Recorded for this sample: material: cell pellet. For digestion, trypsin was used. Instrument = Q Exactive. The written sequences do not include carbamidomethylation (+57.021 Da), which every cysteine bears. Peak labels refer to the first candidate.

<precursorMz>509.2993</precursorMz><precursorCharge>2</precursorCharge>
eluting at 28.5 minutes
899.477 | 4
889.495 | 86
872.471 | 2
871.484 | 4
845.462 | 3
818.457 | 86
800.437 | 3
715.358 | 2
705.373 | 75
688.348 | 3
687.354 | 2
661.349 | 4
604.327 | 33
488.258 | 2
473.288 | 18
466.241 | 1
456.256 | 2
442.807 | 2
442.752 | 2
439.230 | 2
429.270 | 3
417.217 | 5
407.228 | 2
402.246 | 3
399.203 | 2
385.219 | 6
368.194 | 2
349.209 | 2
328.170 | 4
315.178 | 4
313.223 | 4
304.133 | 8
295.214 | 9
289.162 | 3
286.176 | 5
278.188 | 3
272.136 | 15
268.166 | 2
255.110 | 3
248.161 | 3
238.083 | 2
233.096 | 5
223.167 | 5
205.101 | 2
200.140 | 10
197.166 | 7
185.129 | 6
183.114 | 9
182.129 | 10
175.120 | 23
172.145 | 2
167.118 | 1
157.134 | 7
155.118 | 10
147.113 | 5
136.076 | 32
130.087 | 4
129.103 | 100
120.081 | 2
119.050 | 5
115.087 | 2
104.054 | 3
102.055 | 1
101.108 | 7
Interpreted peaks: 175.12 = y1, 289.16 = y2, 402.25 = y3, 473.29 = y4, 604.33 = y5, 705.37 = y6, 818.46 = y7, 889.50 = y8, 200.14 = b2, 313.22 = b3, 272.14 = y2-NH3, 385.22 = y3-NH3, 456.26 = y4-NH3, 687.35 = y6-H2O, 688.35 = y6-NH3, 871.48 = y8-H2O, 872.47 = y8-NH3, 182.13 = b2-H2O, 183.11 = b2-NH3, 295.21 = b3-H2O, 101.11 = a1, 172.15 = a2, 157.13 = AL-CO internal, 185.13 = AL internal, 205.10 = TM-CO internal, 233.10 = TM internal, 268.17 = ALT-H2O internal, 286.18 = ALT internal, 304.13 = TMA internal, 417.22 = ALTM internal, 104.05 = imm(M)
Candidate sequences:
1) KALTMALNR | 0.99
Elemental formula: C43H80N14O12S
Calculated mass: 1016.5801 Da
Share of listed intensity explained: 67%
Bonds covered: 8 of 8
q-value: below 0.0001
Precursor neutral mass: 1016.584 Da